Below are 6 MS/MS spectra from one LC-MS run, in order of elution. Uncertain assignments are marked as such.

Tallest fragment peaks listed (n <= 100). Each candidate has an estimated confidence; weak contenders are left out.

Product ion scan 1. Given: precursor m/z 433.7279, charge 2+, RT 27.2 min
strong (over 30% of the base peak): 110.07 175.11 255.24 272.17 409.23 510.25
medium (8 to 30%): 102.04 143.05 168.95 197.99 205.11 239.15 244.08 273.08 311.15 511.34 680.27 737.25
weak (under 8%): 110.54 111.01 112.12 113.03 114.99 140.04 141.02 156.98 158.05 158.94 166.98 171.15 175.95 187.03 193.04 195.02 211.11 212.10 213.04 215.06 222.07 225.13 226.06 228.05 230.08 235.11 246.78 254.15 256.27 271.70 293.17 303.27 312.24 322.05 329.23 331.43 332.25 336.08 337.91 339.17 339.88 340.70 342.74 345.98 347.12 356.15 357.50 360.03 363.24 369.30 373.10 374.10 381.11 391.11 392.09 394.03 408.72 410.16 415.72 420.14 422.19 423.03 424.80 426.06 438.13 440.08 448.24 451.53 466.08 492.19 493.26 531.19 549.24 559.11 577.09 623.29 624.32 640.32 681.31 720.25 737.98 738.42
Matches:
1) EGGLTHPR, 99%
Peak identities:
y_1 +R	175.11
y_2 +P	272.17
y_3 +H	409.23
y_4 +T	510.25
y_5 +L	623.29
y_6 +G	680.27
y_7 +G	737.25
b_2 +EG	187.03
b_3 +G	244.08
y_1-17	158.05
y_2-18	254.15
y_4-17	493.26
b_2-18	168.95
b_3-18	226.06
b_4-18	339.17
a_1	102.04
Imm-H	110.07
y_3 isotope	410.16
y_4 isotope	511.34
y_5 isotope	624.32
y_6 isotope	681.31

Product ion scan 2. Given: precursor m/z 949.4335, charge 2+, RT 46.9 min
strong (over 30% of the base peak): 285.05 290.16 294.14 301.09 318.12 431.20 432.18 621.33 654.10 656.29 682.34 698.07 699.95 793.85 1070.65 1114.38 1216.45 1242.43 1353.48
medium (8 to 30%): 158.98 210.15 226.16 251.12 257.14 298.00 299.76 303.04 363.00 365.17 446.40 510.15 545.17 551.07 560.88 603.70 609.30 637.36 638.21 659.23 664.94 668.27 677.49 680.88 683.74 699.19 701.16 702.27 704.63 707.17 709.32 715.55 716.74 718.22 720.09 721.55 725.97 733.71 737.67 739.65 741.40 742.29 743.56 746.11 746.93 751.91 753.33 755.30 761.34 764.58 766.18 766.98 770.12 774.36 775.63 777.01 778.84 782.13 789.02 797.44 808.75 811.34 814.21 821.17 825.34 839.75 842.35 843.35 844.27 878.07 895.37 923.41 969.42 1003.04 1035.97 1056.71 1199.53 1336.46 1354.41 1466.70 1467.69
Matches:
1) MWNLHC[Carbamidomethyl]SGQQPQHFK, 99%
Peak identities:
y_2 +FK	294.14
y_3 +H	431.20
y_5 +PQ	656.29
y_8 +GQQ	969.42
y_10 +C[Carbamidomethyl]S	1216.45
y_11 +H	1353.48
y_11(2+)	677.49
y_12 +L	1466.70
b_2 +MW	318.12
b_3 +N	432.18
b_4 +L	545.17
b_5 +H	682.34
b_6 +C[Carbamidomethyl]	842.35
b_9 +SGQ	1114.38
b_10 +Q	1242.43
b_12 +PQ	1467.69
y_7-17	895.37
y_10-17	1199.53
b_6-17	825.34
a_2	290.16
a_6	814.21
Imm-W	158.98
y_11 isotope	1354.41

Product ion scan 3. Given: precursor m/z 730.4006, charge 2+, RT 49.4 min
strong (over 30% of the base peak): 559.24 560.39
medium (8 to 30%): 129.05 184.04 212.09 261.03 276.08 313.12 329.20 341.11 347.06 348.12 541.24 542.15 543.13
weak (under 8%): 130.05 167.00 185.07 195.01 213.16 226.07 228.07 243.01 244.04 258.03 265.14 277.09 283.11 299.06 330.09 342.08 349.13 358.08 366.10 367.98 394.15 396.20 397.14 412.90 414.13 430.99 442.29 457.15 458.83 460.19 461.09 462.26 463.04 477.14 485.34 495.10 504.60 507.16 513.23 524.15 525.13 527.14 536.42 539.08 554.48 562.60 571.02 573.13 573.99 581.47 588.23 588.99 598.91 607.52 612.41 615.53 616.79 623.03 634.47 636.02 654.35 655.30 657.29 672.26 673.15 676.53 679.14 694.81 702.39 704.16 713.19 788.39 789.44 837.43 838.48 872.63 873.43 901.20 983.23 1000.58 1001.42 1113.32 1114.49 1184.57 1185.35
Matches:
1) M[Oxidation]KALQSLIPNSNK, 99%
Peak identities:
y_2 +NK	261.03
y_3 +S	348.12
y_4 +N	462.26
y_5 +P	559.24
y_6 +I	672.26
y_9 +QSL	1000.58
y_11 +AL	1184.57
b_2 +M[Oxidation]K	276.08
b_3 +A	347.06
b_4 +L	460.19
b_5 +Q	588.23
b_7 +SL	788.39
y_1-18	129.05
y_5-18	541.24
y_5-17	542.15
y_6-18	654.35
y_6-17	655.30
b_2-18	258.03
b_3-18	329.20
y_5 isotope	560.39

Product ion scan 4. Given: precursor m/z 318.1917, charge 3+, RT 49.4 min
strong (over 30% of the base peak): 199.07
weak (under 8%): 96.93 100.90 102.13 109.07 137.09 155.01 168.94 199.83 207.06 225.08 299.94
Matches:
1) TPVVKHGSK, 60%
Peak identities:
b_2 or b_4(2+)	199.07

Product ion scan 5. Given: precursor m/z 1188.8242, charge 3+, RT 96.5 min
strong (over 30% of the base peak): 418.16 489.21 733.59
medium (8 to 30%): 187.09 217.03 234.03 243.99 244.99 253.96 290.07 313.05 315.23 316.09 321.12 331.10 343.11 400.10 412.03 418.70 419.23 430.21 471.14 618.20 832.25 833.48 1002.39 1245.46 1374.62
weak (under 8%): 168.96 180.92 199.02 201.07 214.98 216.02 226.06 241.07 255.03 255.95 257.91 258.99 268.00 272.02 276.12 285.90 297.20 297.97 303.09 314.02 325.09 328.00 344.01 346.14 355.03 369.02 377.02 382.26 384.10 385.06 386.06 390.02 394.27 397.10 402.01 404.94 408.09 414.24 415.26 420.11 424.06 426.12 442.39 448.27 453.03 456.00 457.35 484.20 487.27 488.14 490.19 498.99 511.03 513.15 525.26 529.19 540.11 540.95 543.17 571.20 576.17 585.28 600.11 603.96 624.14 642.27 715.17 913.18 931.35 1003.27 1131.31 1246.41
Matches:
1) VSSSSVGASGNETDEYDC[Carbamidomethyl]ESEEGGEAVVDEAPSSK, 90%
Peak identities:
y_2 +SK	234.03
y_3 +S	321.12
y_4 +P	418.16
y_5 +A	489.21
y_6 +E	618.20
y_7 +D	733.59
y_8 +V	832.25
y_10 +AV	1002.39
y_13 +GGE	1245.46
y_14 +E	1374.62
b_2 +VS	187.09
b_5 +SSS	448.27
y_2-17	217.03
y_4-18	400.10
y_5-18	471.14
b_4-18	343.11
b_5-18	430.21
b_6-18	529.19
y_5 isotope	490.19
y_10 isotope	1003.27
y_13 isotope	1246.41

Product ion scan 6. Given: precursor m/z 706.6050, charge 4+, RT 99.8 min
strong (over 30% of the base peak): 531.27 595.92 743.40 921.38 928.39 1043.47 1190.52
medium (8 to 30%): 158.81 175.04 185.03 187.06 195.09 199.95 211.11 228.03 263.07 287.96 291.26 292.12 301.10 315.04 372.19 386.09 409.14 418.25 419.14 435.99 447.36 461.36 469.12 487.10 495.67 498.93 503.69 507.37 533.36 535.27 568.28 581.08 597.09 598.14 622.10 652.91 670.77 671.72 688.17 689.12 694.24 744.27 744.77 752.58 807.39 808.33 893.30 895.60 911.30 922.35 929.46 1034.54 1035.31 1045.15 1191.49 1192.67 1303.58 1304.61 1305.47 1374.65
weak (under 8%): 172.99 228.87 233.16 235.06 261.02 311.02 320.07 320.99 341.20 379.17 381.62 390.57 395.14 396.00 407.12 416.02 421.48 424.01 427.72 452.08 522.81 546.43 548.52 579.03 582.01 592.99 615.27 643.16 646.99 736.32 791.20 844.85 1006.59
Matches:
1) LNIGHSNANITGEQALFDGQPDLKDR, 99%
Peak identities:
y_1 +R	175.04
y_3 +KD	418.25
y_4 +L	531.27
y_6 +PD	743.40
y_6(2+)	372.19
y_8 +GQ	928.39
y_9 +D	1043.47
y_10 +F	1190.52
y_10(2+)	595.92
y_11 +L	1303.58
y_12 +A	1374.65
y_15(2+) +GEQ	844.85
y_16(2+) +T	895.60
b_2 +LN	228.03
b_3 +I	341.20
b_5 +GH	535.27
b_7 +SN	736.32
b_8 +A	807.39
b_9 +N	921.38
b_9(2+)	461.36
b_10 +I	1034.54
b_11(2+) +T	568.28
y_6 isotope	744.27
b_9 isotope	922.35
y_8 isotope	929.46
y_10 isotope	1191.49

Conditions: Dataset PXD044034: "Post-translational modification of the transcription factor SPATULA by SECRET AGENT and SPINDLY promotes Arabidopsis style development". Sample species: Arabidopsis thaliana. Sample conditions: material: inflorescence. Digestion was done with trypsin. The mass spectrometer used was Orbitrap Fusion, with HCD as the fragmentation method. Fragment m/z values are accurate only to about 0.5.